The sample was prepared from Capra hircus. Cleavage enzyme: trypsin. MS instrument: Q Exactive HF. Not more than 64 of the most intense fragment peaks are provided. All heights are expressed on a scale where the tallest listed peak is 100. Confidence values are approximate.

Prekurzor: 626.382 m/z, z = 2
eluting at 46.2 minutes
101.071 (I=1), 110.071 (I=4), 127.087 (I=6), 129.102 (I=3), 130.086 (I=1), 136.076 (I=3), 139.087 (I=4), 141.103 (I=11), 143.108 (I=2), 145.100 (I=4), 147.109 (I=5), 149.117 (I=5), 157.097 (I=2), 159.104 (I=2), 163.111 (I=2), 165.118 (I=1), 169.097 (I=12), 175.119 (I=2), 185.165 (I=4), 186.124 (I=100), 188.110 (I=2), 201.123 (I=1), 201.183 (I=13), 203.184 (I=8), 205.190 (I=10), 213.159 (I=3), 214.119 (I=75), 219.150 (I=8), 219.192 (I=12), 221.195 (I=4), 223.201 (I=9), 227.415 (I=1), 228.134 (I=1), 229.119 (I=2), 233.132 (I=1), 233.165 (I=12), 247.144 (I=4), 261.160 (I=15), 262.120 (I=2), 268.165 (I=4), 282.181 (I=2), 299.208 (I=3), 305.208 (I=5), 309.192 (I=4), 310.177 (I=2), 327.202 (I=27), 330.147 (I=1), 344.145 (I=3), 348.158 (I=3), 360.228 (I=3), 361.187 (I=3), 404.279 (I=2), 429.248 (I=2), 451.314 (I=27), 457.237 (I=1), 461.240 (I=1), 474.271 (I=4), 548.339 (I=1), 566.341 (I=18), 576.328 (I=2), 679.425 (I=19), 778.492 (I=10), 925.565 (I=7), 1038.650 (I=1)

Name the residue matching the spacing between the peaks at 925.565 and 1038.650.
The gap comes to 113.085. The residue that fits is leucine or isoleucine (L/I), residue mass 113.084.

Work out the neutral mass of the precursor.
Using (m/z − 1.00728) × 2, the mass is 1250.749 Da.

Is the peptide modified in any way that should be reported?
Yes, as follows: an iTRAQ 8-plex tag on K8.

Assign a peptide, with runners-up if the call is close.
- NVIFVIDK(itraq8) 0.99

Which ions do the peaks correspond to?
185.165 -> internal VI-CO, 186.124 -> a2, 201.123 -> internal ID-CO, 213.159 -> internal VI, 214.119 -> b2, 219.150 -> internal FV-CO, 229.119 -> internal ID, 233.165 -> internal IF-CO, 247.144 -> internal FV, 261.160 -> internal IF, 299.208 -> a3, 309.192 -> b3-H2O, 310.177 -> b3-NH3, 327.202 -> b3, 360.228 -> internal VIF, 451.314 -> y1, 457.237 -> b4-NH3, 474.271 -> b4, 548.339 -> y2-H2O, 566.341 -> y2, 679.425 -> y3, 778.492 -> y4, 925.565 -> y5, 1038.650 -> y6

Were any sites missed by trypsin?
None present.

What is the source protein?
Inter-alpha-trypsin inhibitor heavy chain H4 (ITIH4, Q3T052, Bos taurus), residues 275 to 282 (shared; other genes: 9).